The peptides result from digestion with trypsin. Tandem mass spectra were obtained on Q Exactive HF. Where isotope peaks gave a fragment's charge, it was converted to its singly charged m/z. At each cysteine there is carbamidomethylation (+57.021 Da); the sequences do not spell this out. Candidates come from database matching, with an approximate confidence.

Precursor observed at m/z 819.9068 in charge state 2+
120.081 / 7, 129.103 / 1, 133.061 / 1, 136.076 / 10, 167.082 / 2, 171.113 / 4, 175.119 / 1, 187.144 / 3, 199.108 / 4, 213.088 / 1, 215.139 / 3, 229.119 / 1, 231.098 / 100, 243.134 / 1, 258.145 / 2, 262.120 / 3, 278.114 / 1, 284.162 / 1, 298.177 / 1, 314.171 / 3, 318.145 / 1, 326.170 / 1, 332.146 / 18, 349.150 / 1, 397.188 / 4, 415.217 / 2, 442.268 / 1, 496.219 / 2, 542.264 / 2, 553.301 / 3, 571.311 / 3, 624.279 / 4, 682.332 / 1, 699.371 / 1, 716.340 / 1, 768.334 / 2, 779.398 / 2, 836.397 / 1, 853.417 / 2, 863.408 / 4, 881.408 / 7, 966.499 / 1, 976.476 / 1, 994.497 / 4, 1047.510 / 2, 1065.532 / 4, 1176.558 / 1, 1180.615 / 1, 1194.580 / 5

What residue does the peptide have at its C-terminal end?
D, aspartate.

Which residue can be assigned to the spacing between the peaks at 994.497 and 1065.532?
Subtraction gives 71.035, which matches the residue mass of alanine (A) (71.037).

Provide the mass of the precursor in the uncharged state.
The value is 1637.799 Da, the product of (m/z − 1.00728) and 2.

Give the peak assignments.
y_2 +PD 231.098 | y_3 +T 332.146 | b_3 +FGG 262.120 | b_5 +YA 496.219 | b_6 +Q 624.279 | b_8 +SG 768.334 | b_9 +L 881.408 | b_10 +L 994.497 | b_11 +A 1065.532 | b_12 +E 1194.580 | y_2-H2O 213.088 | b_9-H2O 863.408 | b_10-H2O 976.476 | b_11-H2O 1047.510 | b_12-H2O 1176.558 | a_9 853.417 | a_10 966.499 | int(GL) 171.113 | int(IT-CO) 187.144 | int(TP) 199.108 | int(IT) 215.139 | int(EI) 243.134 | int(SGL) 258.145 | int(GGY) 278.114 | int(LAE) 314.171 | int(GGYA) 349.150 | int(AEIT) 415.217 | immonium F 120.081 | immonium Y 136.076

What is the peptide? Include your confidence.
FGGYAQSGLLAEITPD
Confidence: 0.99

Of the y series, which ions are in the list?
y2 and y3.